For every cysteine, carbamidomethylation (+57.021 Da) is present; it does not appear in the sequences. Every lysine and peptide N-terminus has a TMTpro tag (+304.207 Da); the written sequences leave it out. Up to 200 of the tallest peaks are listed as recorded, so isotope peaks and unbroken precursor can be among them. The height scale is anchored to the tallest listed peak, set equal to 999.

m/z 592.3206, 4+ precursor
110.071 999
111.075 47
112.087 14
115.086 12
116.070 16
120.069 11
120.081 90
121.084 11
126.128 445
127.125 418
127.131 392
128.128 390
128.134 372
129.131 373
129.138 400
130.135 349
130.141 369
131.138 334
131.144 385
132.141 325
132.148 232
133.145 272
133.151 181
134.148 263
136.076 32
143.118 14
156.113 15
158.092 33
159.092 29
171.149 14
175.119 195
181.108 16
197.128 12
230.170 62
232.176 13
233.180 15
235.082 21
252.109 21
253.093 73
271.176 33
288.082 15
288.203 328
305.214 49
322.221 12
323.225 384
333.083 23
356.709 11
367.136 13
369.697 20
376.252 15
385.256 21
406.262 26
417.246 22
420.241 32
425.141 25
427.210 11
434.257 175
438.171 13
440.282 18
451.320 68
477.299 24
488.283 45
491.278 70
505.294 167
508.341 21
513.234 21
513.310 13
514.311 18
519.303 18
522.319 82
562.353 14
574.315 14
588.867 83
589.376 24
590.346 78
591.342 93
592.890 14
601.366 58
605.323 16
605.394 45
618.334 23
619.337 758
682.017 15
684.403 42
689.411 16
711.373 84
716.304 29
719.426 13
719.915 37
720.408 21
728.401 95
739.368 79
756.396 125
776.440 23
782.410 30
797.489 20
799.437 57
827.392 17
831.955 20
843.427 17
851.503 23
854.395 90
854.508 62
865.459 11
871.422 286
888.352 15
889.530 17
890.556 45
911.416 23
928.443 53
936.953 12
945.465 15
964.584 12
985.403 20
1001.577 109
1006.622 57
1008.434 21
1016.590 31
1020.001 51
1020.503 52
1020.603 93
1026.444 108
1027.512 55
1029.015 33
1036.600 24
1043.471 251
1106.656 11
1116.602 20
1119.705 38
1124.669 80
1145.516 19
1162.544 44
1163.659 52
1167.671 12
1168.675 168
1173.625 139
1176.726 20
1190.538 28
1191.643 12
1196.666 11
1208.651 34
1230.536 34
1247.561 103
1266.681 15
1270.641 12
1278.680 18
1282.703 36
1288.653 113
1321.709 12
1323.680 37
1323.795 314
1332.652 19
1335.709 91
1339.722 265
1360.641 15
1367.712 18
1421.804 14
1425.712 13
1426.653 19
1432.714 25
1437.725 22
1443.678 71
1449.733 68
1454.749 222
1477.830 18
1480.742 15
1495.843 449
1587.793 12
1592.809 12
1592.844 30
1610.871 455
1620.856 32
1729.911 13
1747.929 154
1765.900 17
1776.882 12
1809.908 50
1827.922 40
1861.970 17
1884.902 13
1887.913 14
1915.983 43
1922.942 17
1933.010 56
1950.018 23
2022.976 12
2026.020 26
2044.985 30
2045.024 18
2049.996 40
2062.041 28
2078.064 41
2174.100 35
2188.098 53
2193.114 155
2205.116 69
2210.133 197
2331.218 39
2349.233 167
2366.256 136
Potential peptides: no reliable match
Precursor neutral mass: 2365.253 Da

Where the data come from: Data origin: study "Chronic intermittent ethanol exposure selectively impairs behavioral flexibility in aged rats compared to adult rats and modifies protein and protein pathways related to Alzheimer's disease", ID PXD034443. Organism of origin: Rattus norvegicus. Sample conditions: material: hippocampus; time: young adult (8 weeks old at start); tmt mix: ethanol gavage and water gavage rats; fraction: 24. The peptides result from digestion with trypsin. Note that the instrument was Q Exactive HF.